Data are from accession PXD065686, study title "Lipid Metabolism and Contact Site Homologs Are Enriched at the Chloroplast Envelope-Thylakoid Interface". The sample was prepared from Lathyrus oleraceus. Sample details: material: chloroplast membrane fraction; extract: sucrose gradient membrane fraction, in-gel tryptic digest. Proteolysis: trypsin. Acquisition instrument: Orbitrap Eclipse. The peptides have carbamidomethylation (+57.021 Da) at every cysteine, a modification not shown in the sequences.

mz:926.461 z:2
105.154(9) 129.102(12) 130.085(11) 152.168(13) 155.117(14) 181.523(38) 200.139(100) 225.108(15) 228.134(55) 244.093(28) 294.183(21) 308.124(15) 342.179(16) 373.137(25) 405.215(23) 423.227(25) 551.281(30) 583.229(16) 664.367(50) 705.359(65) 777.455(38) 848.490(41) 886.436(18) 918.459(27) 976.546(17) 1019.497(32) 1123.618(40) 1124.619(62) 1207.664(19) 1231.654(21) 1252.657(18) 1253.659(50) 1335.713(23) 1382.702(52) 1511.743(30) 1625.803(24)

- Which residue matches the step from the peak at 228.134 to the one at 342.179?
  They sit 114.045 apart, and that matches asparagine (N) (residue mass 114.043).

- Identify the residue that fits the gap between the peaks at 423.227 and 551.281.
  Subtraction gives 128.054, which matches the residue mass of glutamine (Q) (128.059).

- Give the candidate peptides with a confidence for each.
  NLNEEEFQALLQEFK (confidence 0.99)

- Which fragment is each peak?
    200.139 a2
  228.134 b2
  664.367 y5
  848.490 y7
  1123.618 y9
  777.455 y6
  551.281 y4
  244.093 int. NE
  423.227 y3
  373.137 int. NEE
  405.215 y3-H2O
  294.183 y2
  1252.657 y10
  976.546 y8
  342.179 b3
  583.229 b5-NH3
  129.102 y1-H2O
  130.085 y1-NH3

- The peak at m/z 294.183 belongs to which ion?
  For m/z 294.183, the assignment is y2: the last 2 residues (FK), charge 1+.